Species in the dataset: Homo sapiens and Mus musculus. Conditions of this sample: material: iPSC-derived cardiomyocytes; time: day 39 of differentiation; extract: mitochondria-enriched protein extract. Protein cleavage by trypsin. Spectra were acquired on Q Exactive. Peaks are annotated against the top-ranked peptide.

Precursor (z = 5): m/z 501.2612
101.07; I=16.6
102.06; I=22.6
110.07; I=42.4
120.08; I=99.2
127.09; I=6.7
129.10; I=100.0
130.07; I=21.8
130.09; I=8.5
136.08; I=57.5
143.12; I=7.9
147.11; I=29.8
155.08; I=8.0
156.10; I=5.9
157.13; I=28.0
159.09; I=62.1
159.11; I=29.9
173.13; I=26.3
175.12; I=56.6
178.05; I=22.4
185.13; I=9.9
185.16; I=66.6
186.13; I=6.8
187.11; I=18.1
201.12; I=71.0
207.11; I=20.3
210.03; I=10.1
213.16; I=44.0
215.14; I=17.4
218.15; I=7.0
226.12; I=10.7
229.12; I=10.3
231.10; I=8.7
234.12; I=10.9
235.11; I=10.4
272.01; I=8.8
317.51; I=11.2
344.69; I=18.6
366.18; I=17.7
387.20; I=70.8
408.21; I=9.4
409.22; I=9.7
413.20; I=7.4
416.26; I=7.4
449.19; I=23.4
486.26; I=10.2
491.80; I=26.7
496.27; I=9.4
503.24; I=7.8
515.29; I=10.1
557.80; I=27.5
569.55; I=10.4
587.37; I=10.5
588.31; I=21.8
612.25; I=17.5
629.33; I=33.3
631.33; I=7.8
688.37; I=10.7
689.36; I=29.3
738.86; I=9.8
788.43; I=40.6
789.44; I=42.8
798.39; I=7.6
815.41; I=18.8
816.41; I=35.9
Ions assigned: 175.12 = y1; 387.20 = y3; 515.29 = y4; 629.33 = y5; 815.41 = y6; 408.21 = y6 2+; 557.80 = y9 2+; 229.12 = b2; 366.18 = b3; 503.24 = b4; 816.41 = b7; 798.39 = b7-H2O; 201.12 = a2; 102.06 = Imm-E; 110.07 = Imm-H; 159.09 = Imm-W
Rank 1: DLHHVDVDKTEVSLVWNKPDR
ID confidence: 99%
Other contenders: none
Mods: none; Chemical formula: C110H172N32O35; Theoretical neutral mass: 2501.2663 Da; Share of listed intensity explained: 33%; Bond coverage: 10 of 20; Stretches of unproven order: D1-L2, V5-V7, D8-V12, S13-V15, P19-D20